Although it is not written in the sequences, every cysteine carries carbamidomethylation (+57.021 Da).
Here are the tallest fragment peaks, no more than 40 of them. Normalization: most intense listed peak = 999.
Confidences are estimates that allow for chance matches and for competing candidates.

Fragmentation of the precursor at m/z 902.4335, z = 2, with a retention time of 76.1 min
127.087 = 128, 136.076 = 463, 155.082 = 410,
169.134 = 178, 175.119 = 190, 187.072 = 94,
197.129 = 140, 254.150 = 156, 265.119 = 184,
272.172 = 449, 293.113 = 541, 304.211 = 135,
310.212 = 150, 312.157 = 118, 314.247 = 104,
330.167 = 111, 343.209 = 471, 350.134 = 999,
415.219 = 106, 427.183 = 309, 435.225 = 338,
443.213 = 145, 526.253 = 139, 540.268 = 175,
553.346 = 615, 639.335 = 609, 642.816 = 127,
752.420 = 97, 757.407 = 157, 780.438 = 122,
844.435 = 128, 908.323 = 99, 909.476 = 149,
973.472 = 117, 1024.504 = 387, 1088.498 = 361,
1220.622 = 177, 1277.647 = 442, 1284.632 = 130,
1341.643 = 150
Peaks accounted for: int. GP-CO (127.09), immonium Y (136.08), int. GP (155.08), int. PV-CO (169.13), y1 (175.12), int. EG (187.07), int. PV (197.13), int. GPV (254.15), a2 (265.12), y2 (272.17), b2 (293.11), int. PVD (312.16), y3 (343.21), b3 (350.13), y5 (553.35), y12++ (642.82), y7 (757.41), y8-CH4SO (780.44), y8 (844.44), y9-CH4SO (909.48), y9 (973.47), y10-CH4SO (1024.50), y10 (1088.50), y12-CH4SO (1220.62), y13-CH4SO (1277.65), y12 (1284.63), y13 (1341.64)
Match: YEGIGPVDESGM(+15.99)PIAPR 0.99
Theoretical neutral mass: 1802.8509 Da
Precursor mass error: +0.9 ppm
Intensity explained: 75%
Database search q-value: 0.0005
Source protein: Vinexin (SORBS3, O60504)
Protein positions: 121-137

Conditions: The sample comes from Homo sapiens. Conditions of this sample: material: brain microvessels; extract: tryptic peptides (FASP). Digestion enzyme: trypsin. Instrument and fragmentation method: Q Exactive HF, HCD.